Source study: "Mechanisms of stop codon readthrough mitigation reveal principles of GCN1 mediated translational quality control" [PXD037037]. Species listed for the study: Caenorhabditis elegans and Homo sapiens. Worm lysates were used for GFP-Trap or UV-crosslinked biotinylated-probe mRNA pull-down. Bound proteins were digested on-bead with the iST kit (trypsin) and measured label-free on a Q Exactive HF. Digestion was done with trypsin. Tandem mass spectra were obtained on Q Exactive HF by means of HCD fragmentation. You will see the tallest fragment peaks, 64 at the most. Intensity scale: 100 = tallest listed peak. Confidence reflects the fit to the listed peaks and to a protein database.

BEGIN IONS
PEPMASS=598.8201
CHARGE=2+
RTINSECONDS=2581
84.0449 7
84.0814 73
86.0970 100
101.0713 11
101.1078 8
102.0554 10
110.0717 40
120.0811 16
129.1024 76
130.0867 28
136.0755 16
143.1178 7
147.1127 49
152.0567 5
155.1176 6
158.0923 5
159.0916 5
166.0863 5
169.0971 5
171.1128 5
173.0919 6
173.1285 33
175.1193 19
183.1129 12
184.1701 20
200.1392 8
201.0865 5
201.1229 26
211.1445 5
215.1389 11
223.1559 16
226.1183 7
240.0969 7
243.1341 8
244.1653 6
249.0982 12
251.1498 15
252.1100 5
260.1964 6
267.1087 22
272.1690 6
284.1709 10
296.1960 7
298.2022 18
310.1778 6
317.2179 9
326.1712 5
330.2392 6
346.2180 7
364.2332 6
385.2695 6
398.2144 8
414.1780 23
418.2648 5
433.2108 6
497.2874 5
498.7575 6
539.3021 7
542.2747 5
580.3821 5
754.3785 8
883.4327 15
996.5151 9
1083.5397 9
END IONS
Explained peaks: y(1) 147.1127 | y(2) 284.1709 | y(3) 398.2144 | y(4) 497.2874 | y(6) 754.3785 | y(7) 883.4327 | y(8) 996.5151 | y(8)^2+ 498.7575 | y(9) 1083.5397 | y(9)^2+ 542.2747 | b(2) 201.1229 | y(1)-18 129.1024 | y(1)-17 130.0867 | y(7)-18^2+ 433.2108 | b(2)-18 183.1129 | b(3)-18 296.1960 | a(2) 173.1285 | internal LE-28 215.1389 | internal LE 243.1341 | internal NH 252.1100 | imm. E-18 84.0449 | imm. K-17 84.0814 | imm. L/I 86.0970 | imm. Q 101.0713 | imm. K 101.1078 | imm. E 102.0554 | imm. H 110.0717
Candidate: ISLEEQVNHK
Confidence: 99%
Modified residues: none; Elemental formula: C51H85N15O18; Theoretical neutral mass: 1195.6197 Da; Mass error: +5.0 ppm; Species: Caenorhabditis elegans; Residues whose order the peaks leave open: E5-Q6